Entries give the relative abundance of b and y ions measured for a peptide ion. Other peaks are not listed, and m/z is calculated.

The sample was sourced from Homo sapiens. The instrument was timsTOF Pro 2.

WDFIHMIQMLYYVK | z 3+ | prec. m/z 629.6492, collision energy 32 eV
409.245 [0.43] y3
415.686 [0.84] b6(2+)
529.291 [0.67] y8(2+)
572.308 [0.52] y4
663.341 [0.54] y10(2+)
685.392 [0.84] y5
699.325 [0.44] b5
793.417 [0.83] y12(2+)
816.432 [0.23] y6
830.365 [0.67] b6
850.931 [0.63] y13(2+)
870.917 [1.00] b13(2+)
944.491 [0.40] y7
1057.575 [0.08] y8
1071.508 [0.57] b8
1188.616 [0.30] y9
1202.549 [0.40] b9

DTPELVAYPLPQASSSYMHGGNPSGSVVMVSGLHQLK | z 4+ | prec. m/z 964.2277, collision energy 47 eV
388.255 [0.96] y3
443.177 [0.96] b4
506.784 [0.09] y9(2+)
525.314 [0.67] y4
556.261 [0.10] b5
638.398 [0.76] y5
655.330 [0.51] b6
695.420 [1.00] y6
726.367 [0.59] b7
782.452 [0.83] y7
826.943 [0.85] y16(2+)
881.520 [0.57] y8
889.430 [0.75] b8
986.483 [0.18] b9
1012.561 [0.68] y9
1044.491 [0.69] b19(2+)
1099.546 [0.56] y21(2+)
1111.629 [0.69] y10
1186.578 [0.54] y23(2+)
1230.094 [0.76] y24(2+)
1265.613 [0.51] y25(2+)
1354.751 [0.50] y13
1378.168 [0.76] y27(2+)
1434.710 [0.59] y28(2+)
1538.836 [0.20] y15
1608.752 [0.45] b32(2+)

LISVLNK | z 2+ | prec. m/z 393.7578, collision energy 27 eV
261.156 [0.35] y2
314.207 [0.10] b3
374.240 [0.32] y3
413.276 [0.19] b4
473.308 [0.40] y4
560.340 [1.00] y5
673.424 [0.20] y6

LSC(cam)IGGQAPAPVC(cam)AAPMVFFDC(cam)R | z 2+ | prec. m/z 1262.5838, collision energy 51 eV
201.123 [0.09] b2
361.154 [0.78] b3
450.177 [0.62] y3
531.260 [0.89] b5
597.245 [0.78] y4
716.340 [0.63] b7
744.313 [0.52] y5
787.377 [1.00] b8
843.382 [0.61] y6
884.429 [0.55] b9
955.467 [0.39] b10
1071.475 [0.72] y8
1142.512 [0.58] y9
1151.588 [0.54] b12
1213.549 [0.39] y10
1373.580 [0.64] y11
1382.656 [0.98] b14
1453.693 [0.35] b15

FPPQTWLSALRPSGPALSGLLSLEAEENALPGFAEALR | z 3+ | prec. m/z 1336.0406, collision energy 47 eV
763.410 [1.00] y7
853.954 [0.82] b16(2+)
860.462 [0.56] y8
910.496 [0.66] b17(2+)
957.483 [0.08] b8
973.547 [0.41] y9
1355.208 [0.36] y27(2+)
1424.748 [0.53] b27(2+)
1433.259 [0.08] y28(2+)

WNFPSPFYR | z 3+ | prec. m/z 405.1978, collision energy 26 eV
301.130 [0.59] b2
448.198 [1.00] b3
545.251 [0.77] b4
582.303 [0.78] y4
632.283 [0.91] b5

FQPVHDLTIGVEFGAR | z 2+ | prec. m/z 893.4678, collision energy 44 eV
276.134 [0.27] b2
373.187 [0.34] b3
450.246 [0.33] y4
472.255 [0.05] b4
579.289 [0.21] y5
609.314 [0.62] b5
678.357 [0.30] y6
724.341 [0.31] b6
735.378 [1.00] y7
837.425 [0.19] b7
848.462 [0.23] y8
938.473 [0.27] b8
949.510 [0.31] y9
1051.557 [0.40] b9
1062.594 [0.22] y10
1108.579 [0.17] b10
1177.621 [0.21] y11
1314.680 [0.24] y12
1413.749 [0.15] y13
1510.801 [0.33] y14
1540.779 [0.34] b14

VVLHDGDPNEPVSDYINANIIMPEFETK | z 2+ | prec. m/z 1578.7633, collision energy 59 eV
524.271 [0.42] y4
564.314 [0.76] b5
621.336 [0.28] b6
736.362 [1.00] b7
881.407 [0.90] y7

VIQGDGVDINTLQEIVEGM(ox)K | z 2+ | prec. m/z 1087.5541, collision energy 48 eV
341.218 [0.43] b3
351.170 [0.40] y3
480.212 [0.51] y4
513.267 [0.21] b5
570.288 [0.31] b6
579.281 [0.86] y5
669.357 [1.00] b7
692.365 [0.29] y6
784.384 [0.53] b8
821.407 [0.85] y7
897.468 [0.48] b9
949.466 [0.32] y8
1011.511 [0.43] b10
1163.598 [0.51] y10
1277.641 [0.35] y11
1390.725 [0.38] y12
1505.752 [0.70] y13
1661.841 [0.33] y15

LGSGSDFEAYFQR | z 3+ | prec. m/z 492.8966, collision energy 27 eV
480.732 [0.48] y7(2+)
610.273 [0.78] y10(2+)
664.294 [0.46] b7
682.299 [1.00] y12(2+)
813.389 [0.40] y6
960.457 [0.51] y7